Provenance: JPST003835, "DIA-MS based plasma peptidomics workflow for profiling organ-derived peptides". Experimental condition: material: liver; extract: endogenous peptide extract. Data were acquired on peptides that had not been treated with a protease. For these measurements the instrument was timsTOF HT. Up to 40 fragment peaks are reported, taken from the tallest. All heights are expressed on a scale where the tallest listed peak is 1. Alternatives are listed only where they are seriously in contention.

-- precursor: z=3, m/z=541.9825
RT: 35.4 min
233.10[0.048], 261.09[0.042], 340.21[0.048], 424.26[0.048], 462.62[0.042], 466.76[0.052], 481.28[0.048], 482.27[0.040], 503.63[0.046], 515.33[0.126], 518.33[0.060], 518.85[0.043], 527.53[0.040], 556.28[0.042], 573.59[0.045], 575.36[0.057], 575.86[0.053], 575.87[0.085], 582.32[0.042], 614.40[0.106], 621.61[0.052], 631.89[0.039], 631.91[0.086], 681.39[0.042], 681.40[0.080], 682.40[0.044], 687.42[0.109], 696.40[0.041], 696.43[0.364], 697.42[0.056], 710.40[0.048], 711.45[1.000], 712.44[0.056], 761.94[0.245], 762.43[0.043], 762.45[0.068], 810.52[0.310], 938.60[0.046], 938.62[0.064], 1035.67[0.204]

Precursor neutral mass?
The value is 1622.926 Da, the product of (m/z − 1.00728) and 3.

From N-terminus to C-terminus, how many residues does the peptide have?
Its length is 14 residues.

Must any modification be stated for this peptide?
No, none.

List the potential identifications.
1) TMEINPKVPVNLLR [very strong]

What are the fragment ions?
b(2)+ 233.10, int(ME) 261.09, y(4)+ 515.33, y(9)++ 518.33, y(10)++ 575.36, y(5)+ 614.40, y(11)++ 631.91, y(12)-H2O++ 687.42, y(12)++ 696.43, y(6)+ 711.45, y(13)++ 761.94, y(7)+ 810.52, y(8)+ 938.62, y(9)+ 1035.67

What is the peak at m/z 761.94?
The ion y(13)++ gives the peak at m/z 761.94; it corresponds to the last 13 residues (MEINPKVPVNLLR), charge 2+.

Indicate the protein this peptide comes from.
Cytoplasmic dynein 1 heavy chain 1 (Dync1h1, Q9JHU4), residues 4125 to 4138.

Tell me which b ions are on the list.
b2.

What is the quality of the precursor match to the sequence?
+4.8 ppm, based on a calculated m/z of 541.9799.